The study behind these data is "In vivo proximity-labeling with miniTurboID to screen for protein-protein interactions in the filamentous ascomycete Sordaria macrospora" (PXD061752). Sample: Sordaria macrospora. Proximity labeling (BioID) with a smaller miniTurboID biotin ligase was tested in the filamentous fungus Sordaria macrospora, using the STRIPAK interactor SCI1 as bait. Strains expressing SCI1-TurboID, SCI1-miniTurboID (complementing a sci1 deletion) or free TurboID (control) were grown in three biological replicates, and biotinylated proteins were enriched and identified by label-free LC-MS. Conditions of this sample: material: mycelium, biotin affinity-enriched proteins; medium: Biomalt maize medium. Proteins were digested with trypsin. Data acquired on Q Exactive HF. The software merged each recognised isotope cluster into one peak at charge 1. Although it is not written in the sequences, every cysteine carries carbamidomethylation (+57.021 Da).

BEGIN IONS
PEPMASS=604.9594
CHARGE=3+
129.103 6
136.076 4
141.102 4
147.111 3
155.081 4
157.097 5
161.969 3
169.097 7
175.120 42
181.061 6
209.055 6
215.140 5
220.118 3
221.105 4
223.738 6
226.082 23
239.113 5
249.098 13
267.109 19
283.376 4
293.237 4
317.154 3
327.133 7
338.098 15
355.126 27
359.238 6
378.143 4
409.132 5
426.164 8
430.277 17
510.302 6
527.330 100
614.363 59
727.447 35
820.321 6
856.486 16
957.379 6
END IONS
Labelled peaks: 175.120 = y1 +R, 359.238 = y3 +AL, 430.277 = y4 +A, 527.330 = y5 +P, 614.363 = y6 +S, 727.447 = y7 +L, 856.486 = y8 +E, 226.082 = b2 +(pyro)-QN, 355.126 = b3 +E, 426.164 = b4 +A, 820.321 = b7 +QHE, 957.379 = b8 +H, 510.302 = y5-NH3, 209.055 = b2-NH3, 338.098 = b3-NH3, 409.132 = b4-NH3, 327.133 = a3, 141.102 = internal PA-CO, 169.097 = internal PA, 239.113 = internal HE-CO, 249.098 = internal HE-H2O, 267.109 = internal HE
Leading candidate: (pyro)-QNEAQHEHELSPAALR
Conf.: near certain, 99%
Monoisotopic mass: 1811.8551 Da
Error: +0.7 ppm
Backbone bonds with an ion: 11 of 15
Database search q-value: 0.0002
Neutral mass: 1811.856 Da
Order not shown by the fragments: Q1-N2, Q5-E7, A14-L15